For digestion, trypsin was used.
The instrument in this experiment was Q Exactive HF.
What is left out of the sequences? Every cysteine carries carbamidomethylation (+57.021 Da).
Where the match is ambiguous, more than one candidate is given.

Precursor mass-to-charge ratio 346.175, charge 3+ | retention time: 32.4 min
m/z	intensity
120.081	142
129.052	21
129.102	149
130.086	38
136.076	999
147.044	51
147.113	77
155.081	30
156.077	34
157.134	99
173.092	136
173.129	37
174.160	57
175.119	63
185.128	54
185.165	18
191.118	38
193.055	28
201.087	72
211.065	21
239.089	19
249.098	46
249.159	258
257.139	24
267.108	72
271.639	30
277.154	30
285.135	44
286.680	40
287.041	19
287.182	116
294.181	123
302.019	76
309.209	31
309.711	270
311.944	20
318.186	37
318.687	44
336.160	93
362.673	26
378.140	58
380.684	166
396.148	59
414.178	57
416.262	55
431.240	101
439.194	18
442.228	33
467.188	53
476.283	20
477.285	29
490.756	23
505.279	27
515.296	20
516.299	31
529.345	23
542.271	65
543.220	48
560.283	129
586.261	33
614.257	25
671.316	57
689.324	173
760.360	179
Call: YLAEEHFK 99%
Elemental formula: C49H69N11O14
Explained intensity: 72%
Backbone bonds with an ion: 6 of 7
Measured neutral mass: 1035.503 Da
Residues the ladder does not order: Y1-L2
Fragment ions:
120.081	142	immonium F
129.052	21	unknown
129.102	149	y1-H2O
130.086	38	y1-NH3
136.076	999	immonium Y
147.044	51	unknown
147.113	77	y1
155.081	30	unknown
156.077	34	unknown
157.134	99	internal LA-CO
173.092	136	internal AE-CO
173.129	37	unknown
174.160	57	unknown
175.119	63	unknown
185.128	54	internal LA
185.165	18	unknown
191.118	38	unknown
193.055	28	unknown
201.087	72	internal AE
211.065	21	unknown
239.089	19	unknown
249.098	46	internal EH-H2O
249.159	258	a2
257.139	24	internal HF-CO
267.108	72	internal EH
271.639	30	y4-H2O++
277.154	30	b2
285.135	44	internal HF
286.680	40	unknown
287.041	19	unknown
287.182	116	unknown
294.181	123	y2
302.019	76	unknown
309.209	31	unknown
309.711	270	unknown
311.944	20	unknown
318.186	37	unknown
318.687	44	unknown
336.160	93	y5-H2O++
362.673	26	unknown
378.140	58	internal EEH-H2O
380.684	166	y6++
396.148	59	internal EEH
414.178	57	internal EHF
416.262	55	unknown
431.240	101	y3
439.194	18	unknown
442.228	33	unknown
467.188	53	internal AEEH
476.283	20	unknown
477.285	29	unknown
490.756	23	unknown
505.279	27	unknown
515.296	20	unknown
516.299	31	unknown
529.345	23	unknown
542.271	65	y4-H2O
543.220	48	internal EEHF
560.283	129	y4
586.261	33	unknown
614.257	25	unknown
671.316	57	y5-H2O
689.324	173	y5
760.360	179	y6